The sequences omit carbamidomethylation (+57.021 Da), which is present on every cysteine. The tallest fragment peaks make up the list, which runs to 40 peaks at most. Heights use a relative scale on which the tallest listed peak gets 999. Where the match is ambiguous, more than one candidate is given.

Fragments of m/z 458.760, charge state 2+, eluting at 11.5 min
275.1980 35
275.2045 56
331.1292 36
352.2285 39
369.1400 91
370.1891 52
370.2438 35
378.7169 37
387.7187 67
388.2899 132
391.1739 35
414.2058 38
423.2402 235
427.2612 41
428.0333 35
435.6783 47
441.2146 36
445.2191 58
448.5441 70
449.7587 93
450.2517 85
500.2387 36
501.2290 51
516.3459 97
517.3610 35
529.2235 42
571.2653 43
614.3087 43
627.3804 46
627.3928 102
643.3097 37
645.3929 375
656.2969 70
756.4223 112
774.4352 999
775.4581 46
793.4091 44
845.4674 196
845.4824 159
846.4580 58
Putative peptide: AAEEQLKK [0.99]
PTMs: none
Molecular formula: C39H69N11O14
Calculated mass: 915.5025 Da
Intensity explained: 67%
Backbone bonds with an ion: 6 of 7
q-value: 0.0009
Protein: ornithine aminotransferase (NEF87_004673, A0ABY6HXY3)
Location: 64-71
Taxon: Candidatus Lokiarchaeum
Order not fixed by the main ion series: none
Assignments:
275.2045: y2 +KK
388.2899: y3 +L
516.3459: y4 +Q
645.3929: y5 +E
774.4352: y6 +E
387.7187: y6(2+)
845.4674: y7 +A
423.2402: y7(2+)
529.2235: b5
627.3804: y5-H2O
756.4223: y6-H2O
378.7169: y6-H2O(2+)
501.2290: a5
449.7587: prec-H2O(2+)
450.2517: prec-NH3(2+)
370.2438: internal QLK

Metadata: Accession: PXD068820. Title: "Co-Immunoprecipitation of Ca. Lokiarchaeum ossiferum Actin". Origin (species): Candidatus Lokiarchaeum ossiferum. The study asks which proteins interact with the archaeal actin homologue (Lokiactin) in the Asgard archaeon Candidatus Lokiarchaeum ossiferum, as part of work on actin-dependent protrusion dynamics and crawling motility. Formaldehyde-crosslinked enrichment cultures were lysed, and Lokiactin complexes were immunoprecipitated with an anti-Lokiactin antibody, with IgG beads as the negative control, in replicate pull-downs. The sample: material: formaldehyde-crosslinked cell lysate; treatment: IgG beads (control); extract: immunoprecipitation, on-bead digest. The peptides come from proteins digested with trypsin. Acquired on timsTOF HT.